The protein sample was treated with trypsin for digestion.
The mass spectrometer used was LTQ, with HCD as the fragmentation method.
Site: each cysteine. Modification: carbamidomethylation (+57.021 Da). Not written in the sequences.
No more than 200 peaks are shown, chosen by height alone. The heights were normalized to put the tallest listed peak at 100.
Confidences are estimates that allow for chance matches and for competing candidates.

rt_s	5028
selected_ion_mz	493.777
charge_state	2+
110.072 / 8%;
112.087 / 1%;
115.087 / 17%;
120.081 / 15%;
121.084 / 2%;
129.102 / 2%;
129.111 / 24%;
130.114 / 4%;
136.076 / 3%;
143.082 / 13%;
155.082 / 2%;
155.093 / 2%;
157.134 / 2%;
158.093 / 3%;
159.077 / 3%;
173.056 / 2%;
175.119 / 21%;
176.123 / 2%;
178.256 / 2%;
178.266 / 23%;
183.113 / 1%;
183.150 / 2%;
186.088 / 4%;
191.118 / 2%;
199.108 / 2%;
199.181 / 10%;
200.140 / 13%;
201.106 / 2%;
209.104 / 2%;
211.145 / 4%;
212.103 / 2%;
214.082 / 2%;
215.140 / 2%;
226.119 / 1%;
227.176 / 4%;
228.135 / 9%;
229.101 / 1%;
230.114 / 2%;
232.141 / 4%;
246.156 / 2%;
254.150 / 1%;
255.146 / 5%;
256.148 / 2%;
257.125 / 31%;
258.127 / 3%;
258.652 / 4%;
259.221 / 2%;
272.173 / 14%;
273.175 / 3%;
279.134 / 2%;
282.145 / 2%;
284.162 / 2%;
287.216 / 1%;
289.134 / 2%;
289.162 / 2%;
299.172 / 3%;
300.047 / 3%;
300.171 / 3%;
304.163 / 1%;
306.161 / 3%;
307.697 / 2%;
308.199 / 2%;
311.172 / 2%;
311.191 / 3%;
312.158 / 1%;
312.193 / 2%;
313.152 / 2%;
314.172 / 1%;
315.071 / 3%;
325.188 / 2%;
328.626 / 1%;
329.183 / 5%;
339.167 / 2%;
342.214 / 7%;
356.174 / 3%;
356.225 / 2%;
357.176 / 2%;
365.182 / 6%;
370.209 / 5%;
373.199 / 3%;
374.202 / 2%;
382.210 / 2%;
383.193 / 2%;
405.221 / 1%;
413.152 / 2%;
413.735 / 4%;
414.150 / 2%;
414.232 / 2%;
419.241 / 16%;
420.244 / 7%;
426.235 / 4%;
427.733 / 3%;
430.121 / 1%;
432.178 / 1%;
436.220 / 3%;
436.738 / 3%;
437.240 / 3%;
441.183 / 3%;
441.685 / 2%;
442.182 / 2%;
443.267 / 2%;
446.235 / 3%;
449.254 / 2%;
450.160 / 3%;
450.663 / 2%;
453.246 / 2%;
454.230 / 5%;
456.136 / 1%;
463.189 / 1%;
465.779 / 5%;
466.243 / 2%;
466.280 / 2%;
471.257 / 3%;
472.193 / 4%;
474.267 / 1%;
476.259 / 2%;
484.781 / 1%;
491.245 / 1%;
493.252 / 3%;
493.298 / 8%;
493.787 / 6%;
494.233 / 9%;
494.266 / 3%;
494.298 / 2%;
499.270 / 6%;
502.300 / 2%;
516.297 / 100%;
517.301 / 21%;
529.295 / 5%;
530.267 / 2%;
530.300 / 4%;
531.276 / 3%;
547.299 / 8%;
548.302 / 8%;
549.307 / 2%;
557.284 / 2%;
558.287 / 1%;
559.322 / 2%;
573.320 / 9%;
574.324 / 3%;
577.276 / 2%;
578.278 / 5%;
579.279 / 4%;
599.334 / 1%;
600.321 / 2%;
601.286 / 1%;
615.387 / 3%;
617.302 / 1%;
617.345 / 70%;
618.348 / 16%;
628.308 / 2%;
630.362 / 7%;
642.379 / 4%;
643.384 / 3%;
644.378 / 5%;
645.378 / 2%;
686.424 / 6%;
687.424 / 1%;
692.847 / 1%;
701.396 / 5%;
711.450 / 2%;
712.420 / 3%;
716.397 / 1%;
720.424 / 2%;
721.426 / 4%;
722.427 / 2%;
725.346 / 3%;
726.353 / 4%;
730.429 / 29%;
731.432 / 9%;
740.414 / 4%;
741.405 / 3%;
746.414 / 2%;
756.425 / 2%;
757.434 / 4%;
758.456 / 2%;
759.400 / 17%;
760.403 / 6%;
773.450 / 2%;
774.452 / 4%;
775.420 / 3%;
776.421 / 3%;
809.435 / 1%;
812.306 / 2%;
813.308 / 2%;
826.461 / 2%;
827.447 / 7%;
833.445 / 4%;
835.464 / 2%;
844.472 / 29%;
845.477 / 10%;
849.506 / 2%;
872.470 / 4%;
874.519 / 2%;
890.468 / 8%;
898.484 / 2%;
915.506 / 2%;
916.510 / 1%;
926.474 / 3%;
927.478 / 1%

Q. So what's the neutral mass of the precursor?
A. 985.539 Da = 2 × (m/z − 1.00728).

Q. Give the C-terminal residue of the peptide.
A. It is arginine (R).

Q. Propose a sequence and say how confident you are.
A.
  AANLTPLMR	confident

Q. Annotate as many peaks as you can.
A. imm R-NH3 at 112.087, a_2 at 115.087, b_2 at 143.082, y_1-NH3 at 158.093, y_1 at 175.119, y_1 M+1 at 176.123, PL-CO internal at 183.150, AN internal at 186.088, TP internal at 199.108, NL-CO internal at 200.140, PL internal at 211.145, LT internal at 215.140, NL internal at 228.135, b_3 at 257.125, b_3 M+1 at 258.127, y_4^2+ at 258.652, y_2-NH3 at 289.134, ANL internal at 299.172, y_5-H2O^2+ at 300.171, y_2 at 306.161, NLT-H2O internal at 311.172, LTP internal at 312.193, NLT internal at 329.183, a_4 at 342.214, b_4 at 370.209, y_7-H2O^2+ at 413.735, y_3 at 419.241, y_3 M+1 at 420.244, NLTP internal at 426.235, y_8-H2O^2+ at 449.254, b_5-H2O at 453.246, b_5-NH3 at 454.230, b_5 at 471.257, y_4-NH3 at 499.270, y_4 at 516.297, y_4 M+1 at 517.301, y_5-H2O at 599.334, y_5-NH3 at 600.321, y_5 at 617.345, y_5 M+1 at 618.348, y_6-H2O at 712.420, y_6 at 730.429, y_6 M+1 at 731.432, y_7-H2O at 826.461, y_7-NH3 at 827.447, y_7 at 844.472, y_7 M+1 at 845.477, y_8-NH3 at 898.484, y_8 at 915.506, y_8 M+1 at 916.510

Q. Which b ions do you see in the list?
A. b2, b3, b4 and b5.